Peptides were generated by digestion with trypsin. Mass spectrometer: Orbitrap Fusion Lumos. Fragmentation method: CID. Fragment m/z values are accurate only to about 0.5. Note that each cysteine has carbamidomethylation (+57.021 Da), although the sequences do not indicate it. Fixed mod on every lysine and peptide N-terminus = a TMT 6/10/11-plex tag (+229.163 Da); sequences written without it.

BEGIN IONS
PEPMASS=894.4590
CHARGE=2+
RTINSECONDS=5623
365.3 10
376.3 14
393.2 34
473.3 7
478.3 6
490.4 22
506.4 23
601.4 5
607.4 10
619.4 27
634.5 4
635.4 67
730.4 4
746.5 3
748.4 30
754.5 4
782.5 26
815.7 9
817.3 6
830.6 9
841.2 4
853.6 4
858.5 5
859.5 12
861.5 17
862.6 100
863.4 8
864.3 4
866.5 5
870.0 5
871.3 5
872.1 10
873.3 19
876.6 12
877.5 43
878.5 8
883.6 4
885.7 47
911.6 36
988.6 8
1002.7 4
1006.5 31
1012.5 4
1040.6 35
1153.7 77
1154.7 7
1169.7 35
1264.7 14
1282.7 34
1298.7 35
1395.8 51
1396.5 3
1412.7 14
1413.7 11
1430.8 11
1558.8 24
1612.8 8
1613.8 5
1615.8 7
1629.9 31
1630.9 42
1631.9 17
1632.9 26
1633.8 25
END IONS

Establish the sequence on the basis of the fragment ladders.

The precursor has m/z 894.4590 and charge 2+, which gives a neutral mass of 1786.903 Da.

With water plus a proton (19.018) as the starting point, the y ladder from the C-terminus reads:
y1 376.3: +357.3 = K(+229.16)
y2 490.4: +114.1 = N
y3 619.4: +129.0 = E
y4 748.4: +129.0 = E
y5 877.5: +129.1 = E
y6 1006.5: +129.0 = E
y7 1153.7: +147.2 = F
y8 1282.7: +129.0 = E
y9 1395.8: +113.1 = L/I
From the final y ion to the full peptide (MH+): 392.1 = Y with the terminal +229.16

b series read N-terminus first; origin at a proton (1.007):
b1 393.2: +392.2 = Y with the terminal +229.16
b2 506.4: +113.2 = L/I
b3 635.4: +129.0 = E
b4 782.5: +147.1 = F
b5 911.6: +129.1 = E
b6 1040.6: +129.0 = E
b7 1169.7: +129.1 = E
b8 1298.7: +129.0 = E
b9 1412.7: +114.0 = N
Whole peptide (MH+, less water) minus the last b ion: 357.2 = K(+229.16)

The matching sequence is YLEFEEEENK, which has a calculated mass of 1786.903 Da. These steps cannot tell L from I.

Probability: 0.99
Ion assignments:
ion	m/z
y7	1153.7
b3	635.4
y9	1395.8
prec-H2O(2+)	885.7
y5	877.5
b5	911.6
b8	1298.7
b6	1040.6
b7	1169.7
b1	393.2
y8	1282.7
y6	1006.5
y4	748.4
y3	619.4
b4	782.5
b2	506.4
y2	490.4
y1	376.3
b9	1412.7
y8-H2O	1264.7
y5-H2O	859.5
b9+i	1413.7
a3	607.4
a1	365.3
y5+i	878.5
y6-H2O	988.6
y2-NH3	473.3
y7+i	1154.7
a2	478.3
y3-H2O	601.4
y4-H2O	730.4
a6	1012.5
a5	883.6
a4	754.5